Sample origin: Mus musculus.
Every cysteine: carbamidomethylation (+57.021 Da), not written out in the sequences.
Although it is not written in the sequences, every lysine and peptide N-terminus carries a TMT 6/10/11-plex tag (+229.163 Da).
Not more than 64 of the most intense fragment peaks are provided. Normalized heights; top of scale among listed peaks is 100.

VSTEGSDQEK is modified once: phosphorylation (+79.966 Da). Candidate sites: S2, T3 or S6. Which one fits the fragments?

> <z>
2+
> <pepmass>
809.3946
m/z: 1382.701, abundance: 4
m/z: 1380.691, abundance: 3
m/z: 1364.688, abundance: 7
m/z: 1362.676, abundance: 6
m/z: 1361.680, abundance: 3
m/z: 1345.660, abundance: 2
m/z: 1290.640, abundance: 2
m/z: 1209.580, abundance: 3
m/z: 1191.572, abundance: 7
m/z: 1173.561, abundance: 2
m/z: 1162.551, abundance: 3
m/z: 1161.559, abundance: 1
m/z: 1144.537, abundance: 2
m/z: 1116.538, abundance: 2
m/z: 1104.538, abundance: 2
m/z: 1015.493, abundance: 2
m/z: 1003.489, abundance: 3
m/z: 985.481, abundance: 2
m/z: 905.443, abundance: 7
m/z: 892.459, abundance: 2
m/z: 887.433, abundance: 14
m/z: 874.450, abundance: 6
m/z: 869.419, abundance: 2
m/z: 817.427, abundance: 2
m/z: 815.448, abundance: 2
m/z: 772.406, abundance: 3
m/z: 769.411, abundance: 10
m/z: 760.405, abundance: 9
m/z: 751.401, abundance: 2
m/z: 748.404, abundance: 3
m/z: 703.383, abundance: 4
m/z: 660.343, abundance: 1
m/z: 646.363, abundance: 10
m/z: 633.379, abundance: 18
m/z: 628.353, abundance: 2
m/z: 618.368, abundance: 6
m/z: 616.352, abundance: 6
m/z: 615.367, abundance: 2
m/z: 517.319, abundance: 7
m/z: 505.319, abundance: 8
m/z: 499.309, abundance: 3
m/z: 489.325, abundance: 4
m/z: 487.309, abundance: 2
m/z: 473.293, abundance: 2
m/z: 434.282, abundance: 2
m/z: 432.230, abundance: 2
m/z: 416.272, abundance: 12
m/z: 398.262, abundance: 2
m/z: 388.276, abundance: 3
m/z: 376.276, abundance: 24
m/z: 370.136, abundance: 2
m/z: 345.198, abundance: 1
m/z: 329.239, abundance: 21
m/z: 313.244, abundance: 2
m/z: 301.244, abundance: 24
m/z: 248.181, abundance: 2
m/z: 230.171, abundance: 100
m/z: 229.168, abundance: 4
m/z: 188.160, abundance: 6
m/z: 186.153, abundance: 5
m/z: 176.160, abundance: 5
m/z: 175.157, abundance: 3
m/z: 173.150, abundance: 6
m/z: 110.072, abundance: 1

The modification sits at S6, so the peptide is VSTEGS[Phospho]DQEK. Ion(s) b3 at 517.319, b4 at 646.363 and b5 at 703.383: match for S6, no match for T3. What is seen for b2 at 416.272, b3 at 517.319 and b4 at 646.363 fits S6 and does not fit S2.

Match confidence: 99%
Fragment matches: 230.17 cleaved tag, 301.24 a1, 329.24 b1, 376.28 y1, 388.28 a2, 398.26 b2-H2O, 416.27 b2, 487.31 y2-H2O, 489.33 a3, 499.31 b3-H2O, 505.32 y2, 517.32 b3, 615.37 y3-H2O, 616.35 y3-NH3, 618.37 a4, 628.35 b4-H2O, 633.38 y3, 646.36 b4, 703.38 b5, 748.40 y4, 760.41 parent-H3PO4²⁺, 772.41 b6-H3PO4, 817.43 y5-H3PO4, 874.45 y6-H3PO4, 887.43 b7-H3PO4, 1003.49 y7-H3PO4, 1015.49 b8-H3PO4, 1104.54 y8-H3PO4, 1144.54 b9-H3PO4, 1191.57 y9-H3PO4